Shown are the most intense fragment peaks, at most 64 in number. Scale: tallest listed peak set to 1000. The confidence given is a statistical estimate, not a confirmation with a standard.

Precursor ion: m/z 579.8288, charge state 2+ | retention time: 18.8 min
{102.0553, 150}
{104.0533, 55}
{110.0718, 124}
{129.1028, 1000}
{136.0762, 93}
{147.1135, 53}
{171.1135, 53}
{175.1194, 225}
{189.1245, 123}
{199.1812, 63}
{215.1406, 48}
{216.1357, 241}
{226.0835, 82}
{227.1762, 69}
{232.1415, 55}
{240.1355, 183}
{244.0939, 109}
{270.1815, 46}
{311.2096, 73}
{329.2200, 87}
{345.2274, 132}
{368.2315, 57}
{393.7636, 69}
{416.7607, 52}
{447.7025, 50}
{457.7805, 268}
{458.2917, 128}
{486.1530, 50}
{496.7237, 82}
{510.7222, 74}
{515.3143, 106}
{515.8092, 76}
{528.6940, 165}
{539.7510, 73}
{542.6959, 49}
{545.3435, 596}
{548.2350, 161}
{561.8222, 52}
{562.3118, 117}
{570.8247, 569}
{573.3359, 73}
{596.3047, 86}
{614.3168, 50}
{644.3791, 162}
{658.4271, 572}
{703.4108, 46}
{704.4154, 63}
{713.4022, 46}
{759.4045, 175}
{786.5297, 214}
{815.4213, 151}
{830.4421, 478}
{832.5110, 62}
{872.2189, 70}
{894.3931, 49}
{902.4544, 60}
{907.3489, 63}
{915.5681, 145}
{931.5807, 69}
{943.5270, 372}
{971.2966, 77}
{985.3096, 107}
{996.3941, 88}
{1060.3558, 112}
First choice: SKIADAVLEGR (98%)
Mods: none; Molecular formula: C49H87N15O17; Calculated monoisotopic mass: 1157.6404 Da; Explained intensity: 29%; Bonds covered: 7 of 10; Measured neutral mass: 1157.643 Da; Peptide ends: one end was not made by the enzyme; Residues the ladder does not order: S1-K2, V7-E9
Peak annotations: 175.12 y1 | 232.14 y2 | 573.34 y5 | 644.38 y6 | 759.40 y7 | 830.44 y8 | 943.53 y9 | 216.14 b2 | 329.22 b3 | 311.21 b3-H2O | 570.82 precursor-H2O^2 | 102.06 imm E

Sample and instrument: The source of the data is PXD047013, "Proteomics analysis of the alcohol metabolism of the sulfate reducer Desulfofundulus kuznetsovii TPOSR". Organism(s): Desulfofundulus sp. TPOSR. Conditions of this sample: strain: TPOSR (DSM 110707); genome: GCF_011393055.1; material: cells; treatment: lactate (20 mM) as electron donor; time: mid-exponential phase. Digest: trypsin. The fragmentation method was HCD, and the measurements were made on Orbitrap Exploris 480.